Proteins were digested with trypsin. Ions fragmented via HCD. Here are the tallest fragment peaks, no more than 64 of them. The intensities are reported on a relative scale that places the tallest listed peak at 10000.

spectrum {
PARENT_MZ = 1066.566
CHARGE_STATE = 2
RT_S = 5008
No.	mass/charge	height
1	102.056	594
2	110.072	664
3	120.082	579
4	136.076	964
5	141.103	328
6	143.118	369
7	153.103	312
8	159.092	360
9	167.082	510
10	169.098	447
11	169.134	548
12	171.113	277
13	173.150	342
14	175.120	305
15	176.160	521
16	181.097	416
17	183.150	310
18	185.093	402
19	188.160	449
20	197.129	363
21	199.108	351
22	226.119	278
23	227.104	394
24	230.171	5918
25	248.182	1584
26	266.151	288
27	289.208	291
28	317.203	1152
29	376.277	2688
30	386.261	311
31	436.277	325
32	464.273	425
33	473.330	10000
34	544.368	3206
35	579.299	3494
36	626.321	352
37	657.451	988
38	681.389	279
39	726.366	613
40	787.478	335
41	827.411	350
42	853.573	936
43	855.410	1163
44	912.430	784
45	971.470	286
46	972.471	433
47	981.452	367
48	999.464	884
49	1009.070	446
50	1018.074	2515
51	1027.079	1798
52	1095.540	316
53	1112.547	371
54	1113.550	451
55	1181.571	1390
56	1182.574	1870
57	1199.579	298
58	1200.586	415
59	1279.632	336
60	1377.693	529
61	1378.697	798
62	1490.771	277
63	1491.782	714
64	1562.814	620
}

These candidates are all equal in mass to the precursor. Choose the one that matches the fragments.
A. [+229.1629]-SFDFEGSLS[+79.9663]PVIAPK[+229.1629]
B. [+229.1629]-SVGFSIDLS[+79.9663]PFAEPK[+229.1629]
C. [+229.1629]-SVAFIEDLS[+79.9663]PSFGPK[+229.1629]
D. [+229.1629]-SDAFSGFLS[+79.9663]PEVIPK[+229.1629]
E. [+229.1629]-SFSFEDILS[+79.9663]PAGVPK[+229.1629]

Result: A, [+229.1629]-SFDFEGSLS[+79.9663]PVIAPK[+229.1629]. Matched b and y ions per candidate: 13 for A, 3 for B, 3 for C, 3 for D and 5 for E.

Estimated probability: 99%
Fragment ions: 102.056 immonium E; 120.082 immonium F; 141.103 internal-AP-CO; 169.098 internal-AP; 169.134 internal-PV-CO; 197.129 internal-PV; 230.171 tag ion; 289.208 a1; 317.203 b1; 376.277 y1; 436.277 a2; 464.273 b2; 473.330 y2; 544.368 y3; 579.299 b3; 657.451 y4; 726.366 b4; 827.411 a5; 853.573 y6; 855.410 b5; 912.430 b6; 971.470 a7; 981.452 b7-H2O; 999.464 b7; 1112.547 b8; 1113.550 b8 13C; 1181.571 b9-H3PO4; 1182.574 b9-H3PO4 13C; 1377.693 b11-H3PO4; 1378.697 b11-H3PO4 13C; 1490.771 b12-H3PO4